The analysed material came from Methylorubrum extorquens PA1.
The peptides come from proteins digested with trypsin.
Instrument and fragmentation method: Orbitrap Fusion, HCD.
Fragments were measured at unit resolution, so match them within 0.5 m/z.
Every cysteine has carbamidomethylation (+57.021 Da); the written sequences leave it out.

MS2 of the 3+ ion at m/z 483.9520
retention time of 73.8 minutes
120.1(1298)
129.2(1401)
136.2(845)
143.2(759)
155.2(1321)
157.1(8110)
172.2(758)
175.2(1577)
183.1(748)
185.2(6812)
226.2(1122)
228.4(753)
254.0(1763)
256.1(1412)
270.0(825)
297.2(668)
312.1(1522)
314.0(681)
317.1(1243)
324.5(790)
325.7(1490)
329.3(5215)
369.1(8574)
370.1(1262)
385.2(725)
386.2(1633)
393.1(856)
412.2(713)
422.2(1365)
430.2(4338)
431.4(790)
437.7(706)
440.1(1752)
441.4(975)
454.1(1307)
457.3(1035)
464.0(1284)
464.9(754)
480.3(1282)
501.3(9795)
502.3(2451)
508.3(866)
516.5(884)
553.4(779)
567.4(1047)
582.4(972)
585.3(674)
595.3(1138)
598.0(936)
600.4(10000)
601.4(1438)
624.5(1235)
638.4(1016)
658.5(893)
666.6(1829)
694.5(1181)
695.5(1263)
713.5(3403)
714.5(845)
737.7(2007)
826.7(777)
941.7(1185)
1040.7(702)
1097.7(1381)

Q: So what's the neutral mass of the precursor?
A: The calculation (m/z − 1.00728) × 3 returns 1448.834 Da.

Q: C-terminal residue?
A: Arginine, R.

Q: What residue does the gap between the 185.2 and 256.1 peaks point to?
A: The peaks are 70.9 apart, matching alanine (A) with residue mass 71.0.

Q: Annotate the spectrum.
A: {"157.1": "a2 or y1-H2O", "175.2": "y1", "185.2": "b2", "256.1": "b3", "329.3": "y3", "369.1": "b8++", "412.2": "y4-H2O", "430.2": "y4", "431.4": "y4 M+1", "501.3": "y5", "502.3": "y5 M+1", "582.4": "y6-H2O", "598.0": "y12++", "600.4": "y6", "601.4": "y6 M+1", "624.5": "b7 or y13-H2O++", "638.4": "b14++", "713.5": "y7", "714.5": "y7 M+1", "826.7": "y8", "941.7": "y9", "1040.7": "y10", "1097.7": "y11"}

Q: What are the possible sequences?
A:
  AIAPGVDILVATPGR [secure]

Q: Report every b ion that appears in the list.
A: b2, b3, b8 and b14.

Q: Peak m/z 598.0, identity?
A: What appears at m/z 598.0 is y12++, namely the last 12 residues (PGVDILVATPGR), charge 2+.

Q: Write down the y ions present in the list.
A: y1, y3, y4, y5, y6, y7, y8, y9, y10, y11 and y12.

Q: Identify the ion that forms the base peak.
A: Ion y6 is the peak at m/z 600.4: the last 6 residues (VATPGR), charge 1+.